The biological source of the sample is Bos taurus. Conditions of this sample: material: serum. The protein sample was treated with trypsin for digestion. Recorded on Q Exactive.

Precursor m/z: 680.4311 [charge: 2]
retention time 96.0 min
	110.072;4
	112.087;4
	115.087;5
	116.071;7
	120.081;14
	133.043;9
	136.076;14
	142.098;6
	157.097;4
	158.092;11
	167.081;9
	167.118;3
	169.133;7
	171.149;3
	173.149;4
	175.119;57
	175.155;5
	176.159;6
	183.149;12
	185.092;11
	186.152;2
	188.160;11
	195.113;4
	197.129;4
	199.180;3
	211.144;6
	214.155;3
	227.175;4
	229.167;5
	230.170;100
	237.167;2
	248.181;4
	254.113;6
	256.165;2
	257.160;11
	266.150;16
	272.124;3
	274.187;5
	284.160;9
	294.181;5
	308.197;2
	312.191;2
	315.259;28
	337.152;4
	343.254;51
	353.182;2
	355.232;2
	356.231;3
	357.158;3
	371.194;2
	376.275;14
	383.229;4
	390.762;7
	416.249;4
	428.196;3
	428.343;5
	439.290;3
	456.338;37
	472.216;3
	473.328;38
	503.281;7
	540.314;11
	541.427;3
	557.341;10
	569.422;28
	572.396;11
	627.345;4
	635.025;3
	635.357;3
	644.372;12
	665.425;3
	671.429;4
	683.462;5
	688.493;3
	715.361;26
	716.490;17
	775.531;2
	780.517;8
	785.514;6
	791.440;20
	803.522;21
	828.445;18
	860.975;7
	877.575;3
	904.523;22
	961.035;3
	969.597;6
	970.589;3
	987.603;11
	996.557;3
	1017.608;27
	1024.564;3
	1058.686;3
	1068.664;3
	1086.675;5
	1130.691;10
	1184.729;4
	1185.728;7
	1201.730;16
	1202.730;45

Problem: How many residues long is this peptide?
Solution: A total of 10 residues.

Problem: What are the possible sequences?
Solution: [+229.1629]-LLLFSPSVVR [99%]

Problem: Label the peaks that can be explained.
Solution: Imm-R-NH3 112.087, Imm-F 120.081, internal-SP-CO 157.097, y1-NH3+ 158.092, internal-SP-H2O 167.081, y1+ 175.119, internal-SP 185.092, internal-LL-CO 199.180, internal-LL 227.175, tag ion 230.170, internal-SPS-H2O 254.113, y2-NH3+ 257.160, internal-PSV-H2O 266.150, internal-SPS 272.124, y2+ 274.187, internal-PSV 284.160, a1+ 315.259, b1+ 343.254, y3-NH3+ 356.231, internal-SPSV 371.194, internal-PSVV 383.229, a2+ 428.343, b2+ 456.338, y5-NH3+ 540.314, a3+ 541.427, y5+ 557.341, b3+ 569.422, y6-NH3+ 627.345, y6+ 644.372, prec-H2O++ 671.429, a4+ 688.493, b4+ 716.490, a5+ 775.531, b5-H2O+ 785.514, y7+ 791.440, b5+ 803.522, y8+ 904.523, b7-H2O+ 969.597, b7+ 987.603, y9+ 1017.608, a8+ 1058.686, b8-H2O+ 1068.664, b8+ 1086.675

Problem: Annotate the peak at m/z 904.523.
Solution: Ion: y8+. m/z: 904.523. Corresponds to the last 8 residues (LFSPSVVR), charge 1+.

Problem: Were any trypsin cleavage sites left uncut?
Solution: No missed cleavages.